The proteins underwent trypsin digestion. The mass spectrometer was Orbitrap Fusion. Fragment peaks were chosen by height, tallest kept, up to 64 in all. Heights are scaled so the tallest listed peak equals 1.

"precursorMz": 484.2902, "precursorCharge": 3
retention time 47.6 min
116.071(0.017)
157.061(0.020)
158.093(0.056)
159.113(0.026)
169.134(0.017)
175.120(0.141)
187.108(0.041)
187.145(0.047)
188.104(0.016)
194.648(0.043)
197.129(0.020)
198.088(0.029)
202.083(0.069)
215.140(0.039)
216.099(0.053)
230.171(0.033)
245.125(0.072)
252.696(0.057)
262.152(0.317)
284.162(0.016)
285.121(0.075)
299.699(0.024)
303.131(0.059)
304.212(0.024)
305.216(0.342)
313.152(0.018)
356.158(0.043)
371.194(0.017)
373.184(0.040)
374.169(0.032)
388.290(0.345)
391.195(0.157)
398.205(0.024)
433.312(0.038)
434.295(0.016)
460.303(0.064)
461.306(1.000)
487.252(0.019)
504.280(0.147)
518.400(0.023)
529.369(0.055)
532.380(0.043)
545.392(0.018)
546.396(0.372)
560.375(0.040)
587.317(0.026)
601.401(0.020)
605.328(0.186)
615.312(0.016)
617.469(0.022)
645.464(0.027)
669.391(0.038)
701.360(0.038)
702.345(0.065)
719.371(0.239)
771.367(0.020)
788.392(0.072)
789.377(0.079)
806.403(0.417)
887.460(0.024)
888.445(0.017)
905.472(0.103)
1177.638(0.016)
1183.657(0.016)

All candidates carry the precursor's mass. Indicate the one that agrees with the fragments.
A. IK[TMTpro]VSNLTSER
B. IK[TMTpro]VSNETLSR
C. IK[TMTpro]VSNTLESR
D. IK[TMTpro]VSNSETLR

Candidate C: IK[TMTpro]VSNTLESR.

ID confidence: 99%
Interpreted peaks:
y1-NH3 158.093
int. VS-CO 159.113
y1 175.120
int. VS 187.108
int. TL-CO 187.145
int. NT-CO 188.104
int. TL-H2O 197.129
int. NT-H2O 198.088
int. SN 202.083
int. TL 215.140
int. NT 216.099
y2-NH3 245.125
y2 262.152
int. SNT-H2O 285.121
int. SNT 303.131
tag ion 305.216
y3-H2O 373.184
y3-NH3 374.169
y3 391.195
y4-NH3 487.252
y4 504.280
a2 518.400
b2-NH3 529.369
int. K[TMTpro]V 532.380
b2 546.396
y5-H2O 587.317
y5 605.328
a3 617.469
b3 645.464
y9++ 669.391
y6-H2O 701.360
y6-NH3 702.345
y6 719.371
y7-H2O 788.392
y7-NH3 789.377
y7 806.403
y8-H2O 887.460
y8-NH3 888.445
y8 905.472